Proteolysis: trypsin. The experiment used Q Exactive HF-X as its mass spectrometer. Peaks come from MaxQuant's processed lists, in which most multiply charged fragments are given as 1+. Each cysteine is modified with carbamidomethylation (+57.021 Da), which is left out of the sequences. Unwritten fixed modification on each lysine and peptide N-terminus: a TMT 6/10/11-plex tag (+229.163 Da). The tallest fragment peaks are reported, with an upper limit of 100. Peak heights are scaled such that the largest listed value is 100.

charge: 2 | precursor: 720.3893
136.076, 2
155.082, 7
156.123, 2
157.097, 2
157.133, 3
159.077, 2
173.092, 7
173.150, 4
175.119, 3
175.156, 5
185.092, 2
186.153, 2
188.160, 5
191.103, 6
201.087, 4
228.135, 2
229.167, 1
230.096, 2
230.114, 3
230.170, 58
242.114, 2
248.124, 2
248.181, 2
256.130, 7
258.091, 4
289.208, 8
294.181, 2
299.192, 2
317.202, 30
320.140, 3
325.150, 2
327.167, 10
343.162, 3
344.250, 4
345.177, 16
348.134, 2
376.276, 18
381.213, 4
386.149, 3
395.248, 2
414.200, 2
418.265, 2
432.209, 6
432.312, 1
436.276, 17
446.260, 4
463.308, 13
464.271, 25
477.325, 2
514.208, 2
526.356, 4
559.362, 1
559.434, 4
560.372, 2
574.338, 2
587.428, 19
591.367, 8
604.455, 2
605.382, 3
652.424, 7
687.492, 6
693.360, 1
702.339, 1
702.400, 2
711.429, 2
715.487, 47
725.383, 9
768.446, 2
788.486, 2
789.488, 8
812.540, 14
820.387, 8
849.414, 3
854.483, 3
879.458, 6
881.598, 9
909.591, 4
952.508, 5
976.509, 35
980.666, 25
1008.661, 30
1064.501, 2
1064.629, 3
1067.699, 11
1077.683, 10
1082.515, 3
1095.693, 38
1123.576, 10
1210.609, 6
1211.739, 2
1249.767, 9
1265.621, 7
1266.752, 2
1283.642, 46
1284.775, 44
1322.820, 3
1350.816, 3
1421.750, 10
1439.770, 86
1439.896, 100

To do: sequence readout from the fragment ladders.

The precursor at m/z 720.3893, charge 2+, has a neutral mass of 1438.764 Da.

Series: y; read from: C-terminus; start: water plus a proton (19.018):
y1 376.276: +357.258 = K(+229.16)
y2 463.308: +87.032 = S
y3 591.367: +128.059 = Q
y5 879.458: +288.091 = a gap that may be C(+57.02) + Q (this step gives no order)
y6 976.509: +97.051 = P
y7 1123.576: +147.067 = F
Remaining mass between the last y ion and MH+: 316.20 = S with the terminal +229.16

b ladder as read from the N-terminus, with a proton (1.007) as the base:
b1 317.202: +316.195 = S with the terminal +229.16
b2 464.271: +147.069 = F
b(n) 849.414: +385.143 = an open gap
b(n) 1064.501: +215.087 = a gap that may be N + T, or Q + S (this step gives no order)
Spacing between the final b ion and MH+ minus water: 357.26 = K(+229.16)

Result: SFP(288.091 Da)QSK, incomplete where a mass is shown.

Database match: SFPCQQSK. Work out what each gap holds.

Gap 288.091 -> C(cam)Q (288.089)
Whole peptide: calculated 1438.764 Da, measured 1438.764.

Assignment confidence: confident
Annotation: 1439.770 = precursor, 230.170 = intact tag, 976.509 = y6, 317.202 = b1, 464.271 = b2, 376.276 = y1, 436.276 = a2, 463.308 = y2, 1123.576 = y7, 591.367 = y3, 289.208 = a1, 879.458 = y5, 446.260 = b2-H2O, 849.414 = b5, 702.400 = y4-NH3, 1064.501 = b7, 574.338 = y3-NH3